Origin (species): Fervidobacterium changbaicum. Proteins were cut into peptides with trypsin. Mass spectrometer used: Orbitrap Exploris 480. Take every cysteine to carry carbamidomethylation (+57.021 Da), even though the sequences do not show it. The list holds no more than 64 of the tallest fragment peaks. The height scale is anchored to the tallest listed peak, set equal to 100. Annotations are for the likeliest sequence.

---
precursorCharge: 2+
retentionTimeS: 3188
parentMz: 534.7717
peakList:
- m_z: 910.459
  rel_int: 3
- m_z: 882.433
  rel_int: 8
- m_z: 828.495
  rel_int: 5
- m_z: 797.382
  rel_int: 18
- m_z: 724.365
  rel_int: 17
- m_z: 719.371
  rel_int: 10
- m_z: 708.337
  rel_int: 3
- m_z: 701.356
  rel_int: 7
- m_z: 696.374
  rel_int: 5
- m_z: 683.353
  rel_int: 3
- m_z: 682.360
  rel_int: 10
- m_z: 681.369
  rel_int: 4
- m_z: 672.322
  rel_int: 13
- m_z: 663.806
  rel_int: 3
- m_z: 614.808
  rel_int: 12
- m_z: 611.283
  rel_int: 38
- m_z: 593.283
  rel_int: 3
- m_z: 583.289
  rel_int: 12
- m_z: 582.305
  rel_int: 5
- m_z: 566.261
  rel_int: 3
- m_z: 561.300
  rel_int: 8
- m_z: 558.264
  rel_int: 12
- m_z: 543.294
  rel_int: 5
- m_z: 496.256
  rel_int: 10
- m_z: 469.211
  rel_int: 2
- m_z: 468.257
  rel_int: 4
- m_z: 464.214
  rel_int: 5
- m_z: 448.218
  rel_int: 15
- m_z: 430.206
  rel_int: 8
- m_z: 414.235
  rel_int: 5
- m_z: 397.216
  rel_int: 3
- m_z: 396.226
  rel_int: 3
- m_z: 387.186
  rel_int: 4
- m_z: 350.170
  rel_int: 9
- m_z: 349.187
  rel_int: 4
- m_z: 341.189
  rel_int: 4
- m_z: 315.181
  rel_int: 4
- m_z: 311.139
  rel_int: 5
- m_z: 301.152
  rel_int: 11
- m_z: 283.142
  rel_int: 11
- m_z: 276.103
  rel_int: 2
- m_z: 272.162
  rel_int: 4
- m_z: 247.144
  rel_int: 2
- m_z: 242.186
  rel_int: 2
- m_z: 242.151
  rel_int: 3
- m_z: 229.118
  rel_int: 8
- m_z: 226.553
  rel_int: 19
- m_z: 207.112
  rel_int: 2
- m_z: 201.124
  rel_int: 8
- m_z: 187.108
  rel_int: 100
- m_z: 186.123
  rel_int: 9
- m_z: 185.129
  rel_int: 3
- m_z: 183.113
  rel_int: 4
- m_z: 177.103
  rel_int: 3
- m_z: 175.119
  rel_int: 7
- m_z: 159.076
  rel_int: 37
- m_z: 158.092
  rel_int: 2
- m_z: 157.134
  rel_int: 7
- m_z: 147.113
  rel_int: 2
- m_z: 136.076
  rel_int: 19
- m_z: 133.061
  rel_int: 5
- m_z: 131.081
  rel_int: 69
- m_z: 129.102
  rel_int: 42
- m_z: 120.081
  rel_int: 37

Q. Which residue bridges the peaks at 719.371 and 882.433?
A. They sit 163.062 apart, and that matches tyrosine (Y) (residue mass 163.063).

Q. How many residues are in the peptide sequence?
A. 10 amino acid residues.

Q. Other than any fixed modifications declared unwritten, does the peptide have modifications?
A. No.

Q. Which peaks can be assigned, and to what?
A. 187.108: y2 +PA, 350.170: y3 +Y, 682.360: y6 +GKF, 797.382: y7 +D, 910.459: y8 +I, 159.076: b2 +SA, 272.162: b3 +I, 387.186: b4 +D, 719.371: b7 +GKF, 882.433: b8 +Y, 701.356: b7-18, 131.081: a2, 157.134: int(AI-28), 185.129: int(AI), 186.123: int(GK), 201.124: int(ID-28), 229.118: int(ID), 283.142: int(FY-28), 301.152: int(DGK), 311.139: int(FY), 414.235: int(IDGK), 448.218: int(DGKF), 496.256: int(GKFY), 120.081: imm(F), 136.076: imm(Y)

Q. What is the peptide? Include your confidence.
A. SAIDGKFYPA 0.95

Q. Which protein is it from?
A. Peptide ABC transporter substrate-binding protein (CBS1_06675, A0ABX5QSF3), residues 73 to 82.

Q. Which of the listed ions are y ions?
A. y2, y3, y6, y7 and y8.